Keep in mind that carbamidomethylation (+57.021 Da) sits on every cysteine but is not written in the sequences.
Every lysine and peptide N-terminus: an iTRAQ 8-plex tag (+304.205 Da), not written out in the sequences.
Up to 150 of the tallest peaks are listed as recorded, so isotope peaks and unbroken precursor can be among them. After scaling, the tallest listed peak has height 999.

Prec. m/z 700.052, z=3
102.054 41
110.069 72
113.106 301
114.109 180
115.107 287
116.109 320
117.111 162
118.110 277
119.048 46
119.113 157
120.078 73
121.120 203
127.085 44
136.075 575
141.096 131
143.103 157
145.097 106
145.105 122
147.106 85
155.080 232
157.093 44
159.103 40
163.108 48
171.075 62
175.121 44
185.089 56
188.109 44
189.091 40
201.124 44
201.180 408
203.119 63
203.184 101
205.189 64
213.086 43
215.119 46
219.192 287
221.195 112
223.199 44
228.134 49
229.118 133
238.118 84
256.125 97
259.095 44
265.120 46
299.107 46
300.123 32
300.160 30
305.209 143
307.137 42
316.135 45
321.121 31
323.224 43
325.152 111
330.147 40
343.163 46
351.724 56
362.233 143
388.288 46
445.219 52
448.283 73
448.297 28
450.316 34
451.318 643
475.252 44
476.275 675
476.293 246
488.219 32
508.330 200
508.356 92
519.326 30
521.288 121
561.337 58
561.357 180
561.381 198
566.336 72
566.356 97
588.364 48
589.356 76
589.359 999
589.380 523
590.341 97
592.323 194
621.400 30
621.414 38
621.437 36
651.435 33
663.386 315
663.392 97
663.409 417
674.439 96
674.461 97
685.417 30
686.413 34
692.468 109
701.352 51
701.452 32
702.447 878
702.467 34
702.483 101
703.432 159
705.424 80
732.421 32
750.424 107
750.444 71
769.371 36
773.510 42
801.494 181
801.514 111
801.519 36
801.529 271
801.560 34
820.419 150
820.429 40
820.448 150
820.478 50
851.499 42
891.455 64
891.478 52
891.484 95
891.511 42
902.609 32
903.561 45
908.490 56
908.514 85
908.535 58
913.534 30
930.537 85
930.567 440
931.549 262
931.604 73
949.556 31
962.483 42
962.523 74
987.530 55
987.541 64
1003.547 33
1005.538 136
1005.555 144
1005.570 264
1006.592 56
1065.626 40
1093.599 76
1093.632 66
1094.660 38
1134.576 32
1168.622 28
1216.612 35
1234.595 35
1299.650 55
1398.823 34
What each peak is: immonium E 102.054, tag reporter 113.106, tag reporter 114.109, tag reporter 115.107, tag reporter 116.109, tag reporter 117.111, tag reporter 118.110, tag reporter 119.113, tag reporter 121.120, immonium Y 136.075, tag ion 305.209, int PGTS 343.163, b1+ 362.233, a2+ 448.283, y1+ 451.318, b2+ 476.275, a3+ 561.357, y2+ 566.336, b3+ 589.359, y3+ 663.392, b4-NH3+ 685.417, b4+ 702.447, y4-H2O+ 732.421, y4+ 750.424, b5+ 801.514, y6-NH3+ 891.478, y6+ 908.490, b6-NH3+ 913.534, b6+ 930.567, y7-H2O+ 987.541, y7+ 1005.555, a7+ 1065.626, b7+ 1093.632, y8+ 1168.622
Suggested sequence: GNLIVEYPGTSPDK
Confidence: firm, 99%
Mods: only the fixed ones; Formula: C80[13C]14H152N22[15N]2O29; Monoisotopic mass: 2097.1567 Da; Explained intensity: 42%; Bond coverage: 12 of 13; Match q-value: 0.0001; Protein match: Acetylornithine deacetylase (Ahy_B05g079769, A0A444ZAW8); Location: 76-89; Species: Arachis hypogaea; Observed mass: 2097.134 Da; Residues the ladder does not order: G9-T10

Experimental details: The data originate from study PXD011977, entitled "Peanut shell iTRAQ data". The sample was taken from Arachis hypogaea. Sample details: run type: fraction series; material: shell; extract: high-pH reversed-phase peptide fraction; itraq channels: mixed treatment conditions. The sample was digested using trypsin. The instrument used was TripleTOF 5600.